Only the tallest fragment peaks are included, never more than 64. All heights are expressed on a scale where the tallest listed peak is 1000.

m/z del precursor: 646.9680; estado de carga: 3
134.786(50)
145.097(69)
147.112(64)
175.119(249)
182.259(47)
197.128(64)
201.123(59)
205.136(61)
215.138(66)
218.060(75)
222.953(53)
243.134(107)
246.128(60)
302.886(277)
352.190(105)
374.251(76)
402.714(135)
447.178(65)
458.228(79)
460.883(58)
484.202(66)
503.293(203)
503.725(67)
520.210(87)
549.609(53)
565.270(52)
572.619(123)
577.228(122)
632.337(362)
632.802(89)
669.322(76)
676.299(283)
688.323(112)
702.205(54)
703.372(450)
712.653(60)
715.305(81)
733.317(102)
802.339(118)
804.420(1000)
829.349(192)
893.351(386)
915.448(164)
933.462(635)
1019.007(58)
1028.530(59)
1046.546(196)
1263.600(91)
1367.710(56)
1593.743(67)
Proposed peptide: KM(+15.99)EDGVGC(+57.02)LETAEEAKR (confident)
Modified residues: oxidation on M2 and carbamidomethylation on C8; Elemental formula: C77H131N23O31S2; Calculated monoisotopic mass: 1937.8823 Da; Matched intensity: 76%; Backbone bonds with an ion: 12 of 16; Protein match: Myosin-9 (Myh9, Q8VDD5); Measured neutral mass: 1937.882 Da
Fragment ions:
134.786(50) [n/a]
145.097(69) [n/a]
147.112(64) [n/a]
175.119(249) [y1]
182.259(47) [n/a]
197.128(64) [n/a]
201.123(59) [n/a]
205.136(61) [n/a]
215.138(66) [int LE-CO]
218.060(75) [int GC(+57.02)]
222.953(53) [n/a]
243.134(107) [int LE]
246.128(60) [n/a]
302.886(277) [n/a]
352.190(105) [y6++]
374.251(76) [y3]
402.714(135) [y7++]
447.178(65) [b8++]
458.228(79) [y8-H2O++]
460.883(58) [n/a]
484.202(66) [n/a]
503.293(203) [y4]
503.725(67) [b9++]
520.210(87) [b4]
549.609(53) [n/a]
565.270(52) [n/a]
572.619(123) [n/a]
577.228(122) [b5]
632.337(362) [y5]
632.802(89) [n/a]
669.322(76) [b7-CH4SO]
676.299(283) [b6]
688.323(112) [n/a]
702.205(54) [n/a]
703.372(450) [y6]
712.653(60) [n/a]
715.305(81) [b7-H2O]
733.317(102) [b7]
802.339(118) [n/a]
804.420(1000) [y7]
829.349(192) [b8-CH4SO]
893.351(386) [b8]
915.448(164) [y8-H2O]
933.462(635) [y8]
1019.007(58) [n/a]
1028.530(59) [y9-H2O]
1046.546(196) [y9]
1263.600(91) [y11]
1367.710(56) [n/a]
1593.743(67) [n/a]

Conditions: The sample is from Mus musculus. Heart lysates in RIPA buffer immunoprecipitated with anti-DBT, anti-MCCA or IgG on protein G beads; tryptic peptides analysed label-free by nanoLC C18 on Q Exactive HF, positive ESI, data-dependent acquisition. Sample conditions: treatment: IgG control pull-down. For digestion, trypsin was used. The peptide ions were fragmented by HCD.